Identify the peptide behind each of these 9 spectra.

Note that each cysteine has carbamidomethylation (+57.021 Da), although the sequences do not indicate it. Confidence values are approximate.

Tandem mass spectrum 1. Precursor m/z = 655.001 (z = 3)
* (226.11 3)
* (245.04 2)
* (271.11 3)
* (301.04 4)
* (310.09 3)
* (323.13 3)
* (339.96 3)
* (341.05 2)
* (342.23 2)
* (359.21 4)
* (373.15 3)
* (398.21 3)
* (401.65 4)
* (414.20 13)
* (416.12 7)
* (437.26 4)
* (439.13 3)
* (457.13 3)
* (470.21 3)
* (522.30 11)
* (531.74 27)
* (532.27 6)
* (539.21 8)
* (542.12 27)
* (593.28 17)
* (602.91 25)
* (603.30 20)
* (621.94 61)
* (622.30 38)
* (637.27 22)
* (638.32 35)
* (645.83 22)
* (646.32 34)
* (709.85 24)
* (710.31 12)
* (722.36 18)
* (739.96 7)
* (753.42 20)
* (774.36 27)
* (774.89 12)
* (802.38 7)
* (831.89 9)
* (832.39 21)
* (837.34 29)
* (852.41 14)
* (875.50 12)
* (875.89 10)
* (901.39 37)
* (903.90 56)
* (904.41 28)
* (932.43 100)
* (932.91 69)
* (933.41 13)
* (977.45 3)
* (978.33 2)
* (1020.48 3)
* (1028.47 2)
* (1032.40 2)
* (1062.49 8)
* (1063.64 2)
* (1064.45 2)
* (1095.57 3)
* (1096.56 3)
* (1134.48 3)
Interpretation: VGGSDETRVPKDEAYLAR (0.99)
Protein's organism: Acidithiobacillus caldus
Neutral mass: 1961.981 Da
Annotated peaks:
| m/z | ion |
|---|---|
| 301.04 | b4 |
| 342.23 | y3-NH3 |
| 359.21 | y3 |
| 398.21 | b5-H2O |
| 401.65 | b8 2+ |
| 416.12 | b5 |
| 522.30 | y4 |
| 531.74 | y9 2+ |
| 593.28 | y5 |
| 602.91 | y16 3+ |
| 622.30 | y17 3+ |
| 646.32 | b7 |
| 709.85 | y12 2+ |
| 722.36 | y6 |
| 774.89 | y13 2+ |
| 802.38 | b8 |
| 832.39 | y14 2+ |
| 837.34 | y7 |
| 875.50 | y15 2+ |
| 901.39 | b9 |
| 903.90 | y16 2+ |
| 932.43 | y17 2+ |
| 1062.49 | y9 |
| 1063.64 | y9 13C |

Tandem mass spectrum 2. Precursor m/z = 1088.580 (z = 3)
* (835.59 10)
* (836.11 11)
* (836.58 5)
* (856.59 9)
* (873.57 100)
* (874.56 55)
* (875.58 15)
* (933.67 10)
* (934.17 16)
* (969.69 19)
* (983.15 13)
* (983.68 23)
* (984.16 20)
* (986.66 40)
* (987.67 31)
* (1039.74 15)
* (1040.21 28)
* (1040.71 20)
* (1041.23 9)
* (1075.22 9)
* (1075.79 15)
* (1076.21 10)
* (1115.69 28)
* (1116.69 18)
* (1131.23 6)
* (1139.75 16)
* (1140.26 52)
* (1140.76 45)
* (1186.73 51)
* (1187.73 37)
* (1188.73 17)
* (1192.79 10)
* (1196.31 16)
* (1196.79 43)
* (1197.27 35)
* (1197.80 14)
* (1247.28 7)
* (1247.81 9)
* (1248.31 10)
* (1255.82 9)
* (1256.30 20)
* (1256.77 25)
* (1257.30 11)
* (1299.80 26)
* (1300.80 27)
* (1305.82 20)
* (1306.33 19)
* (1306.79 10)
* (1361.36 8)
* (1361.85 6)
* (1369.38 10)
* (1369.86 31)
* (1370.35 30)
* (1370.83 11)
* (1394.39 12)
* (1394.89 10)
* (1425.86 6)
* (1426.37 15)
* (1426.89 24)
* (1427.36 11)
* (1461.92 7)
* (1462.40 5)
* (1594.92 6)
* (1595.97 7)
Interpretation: VGDAALQVQNLLQMLRDVLAELPNAIDTDK (0.90)
Protein's organism: Acidithiobacillus caldus
Neutral mass: 3262.718 Da
Annotated peaks:
| m/z | ion |
|---|---|
| 835.59 | y15 2+ |
| 873.57 | y8 |
| 874.56 | y8 13C |
| 933.67 | b17 2+ |
| 983.15 | b18 2+ |
| 986.66 | y9 |
| 987.67 | y9 13C |
| 1039.74 | b19 2+ |
| 1075.22 | b20 2+ |
| 1115.69 | y10 |
| 1116.69 | y10 13C |
| 1139.75 | b21 2+ |
| 1186.73 | y11 |
| 1187.73 | y11 13C |
| 1196.31 | b22 2+ |
| 1255.82 | y22 2+ |
| 1299.80 | y12 |
| 1300.80 | y12 13C |
| 1369.38 | y24 2+ |
| 1425.86 | y25 2+ |
| 1594.92 | b15 |
| 1595.97 | b15 13C |

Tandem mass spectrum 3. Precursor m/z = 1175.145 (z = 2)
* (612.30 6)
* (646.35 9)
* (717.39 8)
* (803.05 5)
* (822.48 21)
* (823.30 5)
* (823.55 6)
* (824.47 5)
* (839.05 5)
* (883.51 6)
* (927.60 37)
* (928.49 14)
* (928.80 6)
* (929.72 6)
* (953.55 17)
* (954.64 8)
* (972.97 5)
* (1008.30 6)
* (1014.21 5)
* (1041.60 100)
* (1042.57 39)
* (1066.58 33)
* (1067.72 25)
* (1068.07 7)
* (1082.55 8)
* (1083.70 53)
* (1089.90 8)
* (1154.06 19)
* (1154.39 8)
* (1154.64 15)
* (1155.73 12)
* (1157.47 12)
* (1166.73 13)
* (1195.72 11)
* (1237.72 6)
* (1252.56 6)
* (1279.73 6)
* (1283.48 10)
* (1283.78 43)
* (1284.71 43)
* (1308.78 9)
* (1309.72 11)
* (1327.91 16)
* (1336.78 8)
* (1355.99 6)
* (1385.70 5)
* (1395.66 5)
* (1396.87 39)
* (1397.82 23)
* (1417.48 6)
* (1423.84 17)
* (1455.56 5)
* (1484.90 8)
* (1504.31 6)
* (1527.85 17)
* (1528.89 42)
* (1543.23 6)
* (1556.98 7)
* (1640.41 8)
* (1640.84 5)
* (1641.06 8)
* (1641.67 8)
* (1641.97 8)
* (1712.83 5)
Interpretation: LAPQLDALMIEINPLALTAEGR (0.90)
Neutral mass: 2348.275 Da
Annotated peaks:
| m/z | ion |
|---|---|
| 646.35 | y6 |
| 717.39 | y7 |
| 822.48 | b8 |
| 823.30 | b8 13C |
| 927.60 | y9 |
| 928.49 | y9 13C |
| 953.55 | b9 |
| 954.64 | b9 13C |
| 1041.60 | y10 |
| 1042.57 | y10 13C |
| 1066.58 | b10 |
| 1067.72 | b10 13C |
| 1154.64 | y11 |
| 1155.73 | y11 13C |
| 1195.72 | b11 |
| 1283.78 | y12 |
| 1284.71 | y12 13C |
| 1308.78 | b12 |
| 1396.87 | y13 |
| 1397.82 | y13 13C |
| 1527.85 | y14 |
| 1641.06 | y15 |

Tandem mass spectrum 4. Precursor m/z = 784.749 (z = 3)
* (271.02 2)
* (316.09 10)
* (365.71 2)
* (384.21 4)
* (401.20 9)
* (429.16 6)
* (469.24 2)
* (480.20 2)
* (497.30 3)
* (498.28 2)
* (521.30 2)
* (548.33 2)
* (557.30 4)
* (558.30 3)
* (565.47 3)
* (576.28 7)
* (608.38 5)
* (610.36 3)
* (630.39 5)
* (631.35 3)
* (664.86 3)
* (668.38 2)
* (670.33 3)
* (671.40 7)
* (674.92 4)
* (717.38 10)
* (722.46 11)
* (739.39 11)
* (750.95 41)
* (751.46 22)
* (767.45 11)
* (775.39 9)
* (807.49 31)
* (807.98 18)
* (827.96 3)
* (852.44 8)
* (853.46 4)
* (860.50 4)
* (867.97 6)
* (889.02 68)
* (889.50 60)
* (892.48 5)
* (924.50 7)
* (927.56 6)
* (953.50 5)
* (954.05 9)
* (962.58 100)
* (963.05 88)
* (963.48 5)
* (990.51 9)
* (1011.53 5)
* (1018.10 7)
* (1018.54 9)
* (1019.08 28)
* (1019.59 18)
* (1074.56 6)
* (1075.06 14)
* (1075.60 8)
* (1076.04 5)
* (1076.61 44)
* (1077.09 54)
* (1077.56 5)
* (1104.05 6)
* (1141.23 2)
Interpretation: AEDIFYIGDLVQKTEQELLK (0.99)
Protein's organism: Acidithiobacillus caldus
Neutral mass: 2351.225 Da
Annotated peaks:
| m/z | ion |
|---|---|
| 316.09 | b3 |
| 401.20 | a4 |
| 429.16 | b4 |
| 576.28 | b5 |
| 608.38 | y10 2+ |
| 630.39 | y5 |
| 664.86 | y11 2+ |
| 722.46 | y12 2+ |
| 739.39 | b6 |
| 750.95 | y13 2+ |
| 807.49 | y14 2+ |
| 852.44 | b7 |
| 853.46 | b7 13C |
| 860.50 | y7 |
| 889.02 | y15 2+ |
| 962.58 | y16 2+ |
| 990.51 | b17 2+ |
| 1019.08 | y17 2+ |
| 1076.61 | y18 2+ |

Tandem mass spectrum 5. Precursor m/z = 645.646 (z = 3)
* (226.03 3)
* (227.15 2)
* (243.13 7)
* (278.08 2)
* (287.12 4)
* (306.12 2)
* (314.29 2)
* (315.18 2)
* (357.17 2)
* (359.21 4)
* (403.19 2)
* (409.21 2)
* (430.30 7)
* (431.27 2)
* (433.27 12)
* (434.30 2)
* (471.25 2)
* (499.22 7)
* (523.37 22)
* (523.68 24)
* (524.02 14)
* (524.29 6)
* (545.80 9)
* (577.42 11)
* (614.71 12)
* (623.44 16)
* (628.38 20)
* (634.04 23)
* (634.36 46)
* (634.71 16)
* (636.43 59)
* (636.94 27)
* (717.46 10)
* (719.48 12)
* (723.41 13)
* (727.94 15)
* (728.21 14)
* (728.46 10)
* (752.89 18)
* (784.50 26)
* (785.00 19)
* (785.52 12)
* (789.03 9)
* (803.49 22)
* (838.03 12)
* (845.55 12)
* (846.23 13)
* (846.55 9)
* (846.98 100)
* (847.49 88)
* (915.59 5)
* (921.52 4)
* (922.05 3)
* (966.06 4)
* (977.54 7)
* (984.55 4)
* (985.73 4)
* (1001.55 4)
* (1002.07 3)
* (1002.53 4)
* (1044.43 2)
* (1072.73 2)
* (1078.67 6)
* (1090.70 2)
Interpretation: NQSTTEIAEEMEQRLR (0.90)
Protein's organism: Acidithiobacillus caldus
Neutral mass: 1933.916 Da
Annotated peaks:
| m/z | ion |
|---|---|
| 226.03 | b2-NH3 |
| 243.13 | b2 |
| 545.80 | y8 2+ |
| 752.89 | y12 2+ |
| 803.49 | y13 2+ |
| 838.03 | y14-H2O 2+ |
| 845.55 | b8 |
| 846.98 | y14 2+ |

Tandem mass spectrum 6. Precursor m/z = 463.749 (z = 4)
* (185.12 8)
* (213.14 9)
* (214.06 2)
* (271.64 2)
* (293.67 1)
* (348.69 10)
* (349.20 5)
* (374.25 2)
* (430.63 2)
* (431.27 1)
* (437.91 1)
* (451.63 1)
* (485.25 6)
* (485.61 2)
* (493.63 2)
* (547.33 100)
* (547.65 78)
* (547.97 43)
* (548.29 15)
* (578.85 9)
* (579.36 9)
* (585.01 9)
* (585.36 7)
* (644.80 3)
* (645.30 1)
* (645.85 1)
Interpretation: VLWTWHVPHPGPAGAAR (0.90)
Protein's organism: Acidithiobacillus caldus
Neutral mass: 1850.967 Da
Annotated peaks:
| m/z | ion |
|---|---|
| 185.12 | a2 |
| 213.14 | b2 |
| 348.69 | y8 2+ |
| 485.25 | y14 3+ |
| 493.63 | b13 3+ |
| 547.33 | y15 3+ |
| 578.85 | b9 2+ |
| 585.01 | y16 3+ |

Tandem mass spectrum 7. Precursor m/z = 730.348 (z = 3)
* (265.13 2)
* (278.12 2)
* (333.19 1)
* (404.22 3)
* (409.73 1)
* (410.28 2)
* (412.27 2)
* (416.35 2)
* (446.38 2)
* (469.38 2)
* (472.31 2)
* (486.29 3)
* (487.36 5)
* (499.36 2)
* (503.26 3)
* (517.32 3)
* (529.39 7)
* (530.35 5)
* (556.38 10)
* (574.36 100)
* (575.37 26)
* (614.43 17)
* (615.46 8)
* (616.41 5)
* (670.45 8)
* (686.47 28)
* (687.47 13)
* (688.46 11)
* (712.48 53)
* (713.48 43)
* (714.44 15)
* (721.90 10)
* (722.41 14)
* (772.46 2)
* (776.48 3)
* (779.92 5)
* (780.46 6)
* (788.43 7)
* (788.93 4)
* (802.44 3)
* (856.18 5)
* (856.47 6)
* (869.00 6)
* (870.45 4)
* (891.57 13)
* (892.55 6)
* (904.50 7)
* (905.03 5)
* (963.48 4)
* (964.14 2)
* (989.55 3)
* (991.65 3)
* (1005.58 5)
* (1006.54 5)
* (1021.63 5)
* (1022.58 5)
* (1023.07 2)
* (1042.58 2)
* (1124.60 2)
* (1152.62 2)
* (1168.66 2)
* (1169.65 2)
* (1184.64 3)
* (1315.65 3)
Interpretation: YTYNHITQYNYNPLAGEK (0.90)
Neutral mass: 2188.022 Da
Annotated peaks:
| m/z | ion |
|---|---|
| 265.13 | b2 |
| 333.19 | y3 |
| 404.22 | y4 |
| 410.28 | b3-H2O |
| 499.36 | y5-H2O |
| 503.26 | y9 2+ |
| 517.32 | y5 |
| 614.43 | y6 |
| 615.46 | y6 13C |
| 670.45 | y17-H2O 3+ or y17-NH3 3+ |
| 722.41 | b11-H2O 2+ |
| 788.43 | b12 2+ |
| 891.57 | y8 |
| 892.55 | y8 13C |
| 1005.58 | y9 |
| 1021.63 | b8 |
| 1168.66 | y10 |
| 1184.64 | b9 |

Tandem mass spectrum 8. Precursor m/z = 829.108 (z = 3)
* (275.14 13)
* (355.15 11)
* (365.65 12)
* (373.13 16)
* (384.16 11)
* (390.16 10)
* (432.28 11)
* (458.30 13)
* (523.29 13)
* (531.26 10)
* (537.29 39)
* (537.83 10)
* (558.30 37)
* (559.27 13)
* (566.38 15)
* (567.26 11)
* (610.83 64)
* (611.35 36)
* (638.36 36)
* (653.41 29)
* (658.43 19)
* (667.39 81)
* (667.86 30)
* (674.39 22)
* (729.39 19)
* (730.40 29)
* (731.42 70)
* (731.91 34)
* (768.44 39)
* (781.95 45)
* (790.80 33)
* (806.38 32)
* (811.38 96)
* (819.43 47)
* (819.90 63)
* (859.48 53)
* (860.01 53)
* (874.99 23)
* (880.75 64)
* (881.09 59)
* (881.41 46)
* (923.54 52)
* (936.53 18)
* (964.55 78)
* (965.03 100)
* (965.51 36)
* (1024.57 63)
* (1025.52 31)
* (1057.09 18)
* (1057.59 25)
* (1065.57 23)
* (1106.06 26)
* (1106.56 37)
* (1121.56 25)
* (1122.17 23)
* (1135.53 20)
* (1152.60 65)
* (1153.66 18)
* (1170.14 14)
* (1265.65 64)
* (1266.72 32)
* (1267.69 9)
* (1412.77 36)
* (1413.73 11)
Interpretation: DKEGKPIPAHFIQTVSVTFDGAK (0.99)
Neutral mass: 2484.302 Da
Annotated peaks:
| m/z | ion |
|---|---|
| 275.14 | y3 |
| 355.15 | b3-H2O |
| 373.13 | b3 |
| 390.16 | y4 |
| 537.29 | y5 |
| 558.30 | b5 |
| 559.27 | b5 13C |
| 610.83 | b11 2+ |
| 638.36 | y6 |
| 658.43 | b12-H2O 2+ |
| 667.39 | b12 2+ |
| 731.42 | b13 2+ |
| 768.44 | b7 |
| 781.95 | b14 2+ |
| 790.80 | y22 3+ |
| 811.38 | y15 2+ |
| 859.48 | y16 2+ |
| 874.99 | b16 2+ |
| 923.54 | y9 |
| 936.53 | b9 |
| 964.55 | y18 2+ |
| 1024.57 | y10 |
| 1025.52 | y10 13C |
| 1057.09 | y20 2+ |
| 1106.56 | b20 2+ |
| 1121.56 | y21 2+ |
| 1152.60 | y11 |
| 1153.66 | y11 13C |
| 1170.14 | b22 2+ |
| 1265.65 | y12 |
| 1266.72 | y12 13C |
| 1412.77 | y13 |
| 1413.73 | y13 13C |

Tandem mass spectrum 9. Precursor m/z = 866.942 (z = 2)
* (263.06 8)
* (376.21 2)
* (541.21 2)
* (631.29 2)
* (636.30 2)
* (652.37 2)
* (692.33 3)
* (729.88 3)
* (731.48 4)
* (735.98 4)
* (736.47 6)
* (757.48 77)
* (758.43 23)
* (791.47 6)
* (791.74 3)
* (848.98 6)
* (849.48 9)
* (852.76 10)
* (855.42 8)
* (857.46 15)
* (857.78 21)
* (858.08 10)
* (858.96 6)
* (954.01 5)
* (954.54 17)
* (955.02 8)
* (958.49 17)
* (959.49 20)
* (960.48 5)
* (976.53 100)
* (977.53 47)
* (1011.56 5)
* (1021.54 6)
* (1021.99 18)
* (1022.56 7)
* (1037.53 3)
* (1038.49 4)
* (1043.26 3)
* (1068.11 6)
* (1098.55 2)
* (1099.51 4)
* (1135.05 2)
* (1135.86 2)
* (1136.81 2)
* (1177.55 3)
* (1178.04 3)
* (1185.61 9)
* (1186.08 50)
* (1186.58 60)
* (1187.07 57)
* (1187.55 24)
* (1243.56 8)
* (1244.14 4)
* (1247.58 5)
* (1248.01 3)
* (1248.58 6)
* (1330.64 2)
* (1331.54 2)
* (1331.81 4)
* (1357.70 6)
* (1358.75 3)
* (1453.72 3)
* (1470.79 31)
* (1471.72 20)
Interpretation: MSALTGGMNIPGLNLPF (0.90)
Protein's organism: Acidithiobacillus caldus
Neutral mass: 1731.869 Da
Annotated peaks:
| m/z | ion |
|---|---|
| 263.06 | y2 |
| 376.21 | y3 |
| 731.48 | b8-H2O |
| 757.48 | y7 |
| 758.43 | y7 13C |
| 857.78 | precursor-H2O 2+ |
| 958.49 | b10-H2O |
| 959.49 | b10-NH3 |
| 960.48 | b10-NH3 13C |
| 976.53 | b10 |
| 977.53 | b10 13C |
| 1098.55 | y10-NH3 |
| 1243.56 | b13 |
| 1330.64 | y13 |
| 1357.70 | b14 |
| 1358.75 | b14 13C |
| 1453.72 | b15-NH3 |
| 1470.79 | b15 |
| 1471.72 | b15 13C |

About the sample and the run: The sample comes from Acidithiobacillus caldus. Part of a biomining project studying planktonic and mineral-attached (biofilm) cells of acidophilic bacteria during chalcopyrite bioleaching, alone or in combinations and inoculation orders. This dataset holds proteomes of planktonic Acidithiobacillus caldus cells. The enzyme used for digestion was trypsin. Analysis was carried out on LTQ Orbitrap Elite. Fragment masses are of low resolution, good to about 0.5 m/z.